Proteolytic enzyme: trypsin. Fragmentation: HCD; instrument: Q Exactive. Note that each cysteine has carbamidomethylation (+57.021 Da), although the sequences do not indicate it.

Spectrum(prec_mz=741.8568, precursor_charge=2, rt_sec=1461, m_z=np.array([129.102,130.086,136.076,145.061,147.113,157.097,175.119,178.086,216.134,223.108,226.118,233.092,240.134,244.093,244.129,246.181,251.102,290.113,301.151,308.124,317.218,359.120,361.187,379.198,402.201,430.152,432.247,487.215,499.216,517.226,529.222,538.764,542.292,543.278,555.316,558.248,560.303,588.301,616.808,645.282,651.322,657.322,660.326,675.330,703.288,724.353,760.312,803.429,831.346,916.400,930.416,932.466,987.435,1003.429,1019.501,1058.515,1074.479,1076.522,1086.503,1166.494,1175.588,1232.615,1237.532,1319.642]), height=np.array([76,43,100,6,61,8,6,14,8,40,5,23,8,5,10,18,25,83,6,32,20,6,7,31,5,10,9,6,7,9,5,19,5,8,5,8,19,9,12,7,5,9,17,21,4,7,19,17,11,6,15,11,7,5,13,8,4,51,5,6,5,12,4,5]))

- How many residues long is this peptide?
  Peptide length = 14 residues.

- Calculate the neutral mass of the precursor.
  1481.699 Da, from (m/z − 1.00728) × 2.

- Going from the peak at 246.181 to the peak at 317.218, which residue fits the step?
  They sit 71.037 apart, and that matches alanine (A) (residue mass 71.037).

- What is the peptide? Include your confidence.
  YSGVGSEKDQDAVK
How sure: confident, 99%

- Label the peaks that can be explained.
  y1-H2O	129.10
y1-NH3	130.09
Y immonium	136.08
internal-SG	145.06
y1	147.11
internal-GV	157.10
internal-KD-CO	216.13
a2	223.11
b2-H2O	233.09
internal-DQ	244.09
internal-KD	244.13
y2	246.18
b2	251.10
b3-H2O	290.11
internal-SGVG	301.15
b3	308.12
y3	317.22
internal-DQD	359.12
internal-GSEK	402.20
y4	432.25
internal-KDQD	487.22
y10^2	538.76
y5-H2O	542.29
y5-NH3	543.28
y5	560.30
y11^2	588.30
y12^2	616.81
y13-H2O^2	651.32
y6-H2O	657.32
y13^2	660.33
y6	675.33
y7	803.43
y8	932.47
y9	1019.50
y10-H2O	1058.52
y10	1076.52
b11	1166.49
y11	1175.59
y12	1232.62
b12	1237.53
y13	1319.64

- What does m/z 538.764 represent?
  The peak at m/z 538.764 is y10^2: the last 10 residues (GSEKDQDAVK), charge 2+.

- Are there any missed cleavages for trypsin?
  1 missed, following K8.